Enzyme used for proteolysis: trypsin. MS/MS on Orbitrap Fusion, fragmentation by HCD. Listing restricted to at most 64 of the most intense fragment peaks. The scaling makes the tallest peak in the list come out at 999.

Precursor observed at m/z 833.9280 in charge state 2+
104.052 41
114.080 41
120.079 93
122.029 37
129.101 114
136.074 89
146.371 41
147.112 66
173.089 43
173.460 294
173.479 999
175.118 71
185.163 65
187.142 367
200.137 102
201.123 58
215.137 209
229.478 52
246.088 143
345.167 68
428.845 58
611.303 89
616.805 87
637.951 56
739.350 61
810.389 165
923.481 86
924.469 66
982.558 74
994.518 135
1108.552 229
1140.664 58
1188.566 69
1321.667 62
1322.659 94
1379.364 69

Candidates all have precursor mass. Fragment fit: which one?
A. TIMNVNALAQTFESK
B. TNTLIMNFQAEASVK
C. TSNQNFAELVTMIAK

Best fit: A

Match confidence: 99%
Peak assignments:
187.142	a_2
1108.552	y_10
215.137	b_2
810.389	y_7
994.518	y_9
129.101	y_1-H2O
1322.659	y_12 iso1
120.079	immonium F
611.303	y_5
923.481	y_8
147.112	y_1
1321.667	y_12
739.350	y_6
104.052	immonium M